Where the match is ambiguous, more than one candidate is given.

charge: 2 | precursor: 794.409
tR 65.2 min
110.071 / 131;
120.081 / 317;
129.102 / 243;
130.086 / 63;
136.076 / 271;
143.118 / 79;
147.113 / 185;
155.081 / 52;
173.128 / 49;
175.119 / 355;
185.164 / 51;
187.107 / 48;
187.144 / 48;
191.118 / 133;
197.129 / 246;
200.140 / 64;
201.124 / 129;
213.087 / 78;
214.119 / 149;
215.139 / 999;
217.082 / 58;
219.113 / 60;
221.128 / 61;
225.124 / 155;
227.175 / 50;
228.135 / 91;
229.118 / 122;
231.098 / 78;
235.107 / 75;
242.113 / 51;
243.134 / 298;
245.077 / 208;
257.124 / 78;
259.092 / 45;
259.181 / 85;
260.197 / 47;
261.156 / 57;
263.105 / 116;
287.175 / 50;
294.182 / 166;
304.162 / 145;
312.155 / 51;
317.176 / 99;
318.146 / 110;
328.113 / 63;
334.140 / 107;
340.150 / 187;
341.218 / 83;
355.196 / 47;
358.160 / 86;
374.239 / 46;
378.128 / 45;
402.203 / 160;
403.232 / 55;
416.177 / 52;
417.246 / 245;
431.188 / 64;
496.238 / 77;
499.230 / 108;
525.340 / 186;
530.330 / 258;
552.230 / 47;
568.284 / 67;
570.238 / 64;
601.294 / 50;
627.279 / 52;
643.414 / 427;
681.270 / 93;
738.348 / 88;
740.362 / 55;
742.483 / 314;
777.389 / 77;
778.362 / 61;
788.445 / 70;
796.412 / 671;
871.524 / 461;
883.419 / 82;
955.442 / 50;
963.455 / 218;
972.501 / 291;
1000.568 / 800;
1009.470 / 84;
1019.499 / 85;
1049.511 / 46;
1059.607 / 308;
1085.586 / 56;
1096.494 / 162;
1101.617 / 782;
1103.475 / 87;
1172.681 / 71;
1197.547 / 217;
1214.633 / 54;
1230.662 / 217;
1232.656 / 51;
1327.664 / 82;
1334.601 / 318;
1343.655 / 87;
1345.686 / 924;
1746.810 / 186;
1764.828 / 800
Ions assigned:
y1 +R	175.119
y2 +E	304.162
y3 +L	417.246
y4 +L	530.330
y5 +L	643.414
y6 +V	742.483
y7 +E	871.524
y8 +E	1000.568
y9 +T	1101.617
y10 +E	1230.662
y11 +D	1345.686
b2 +EI	243.134
b3 +D	358.160
y11-H2O	1327.664
b2-H2O	225.124
b3-H2O	340.150
b5-H2O	570.238
a2	215.139
internal ID-CO	201.124
internal ET-H2O	213.087
internal DE-CO	217.082
internal LL	227.175
internal ID	229.118
internal ET	231.098
internal DE	245.077
internal EE	259.092
What it could be: {"EIDETEEVLLLER": "99%"}
Mods: none; Molecular formula: C68H114N16O27; Theoretical neutral mass: 1586.8039 Da; Backbone bonds with an ion: 11 of 12; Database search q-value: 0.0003
Looks chimeric with: EIVNYPGYIHTSGPDLMSDFK, charge 3, m/z 795.05; its peaks: y1 147.113, y2 294.182, y4 496.238, y5 627.279, y6 740.362, y9 1009.470, y10 1096.494, y11 1197.547, y12 1334.601, y16 1764.828

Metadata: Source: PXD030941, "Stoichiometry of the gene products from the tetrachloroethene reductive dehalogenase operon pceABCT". Proteins were digested with trypsin. Instrument of acquisition: Orbitrap Exploris 480.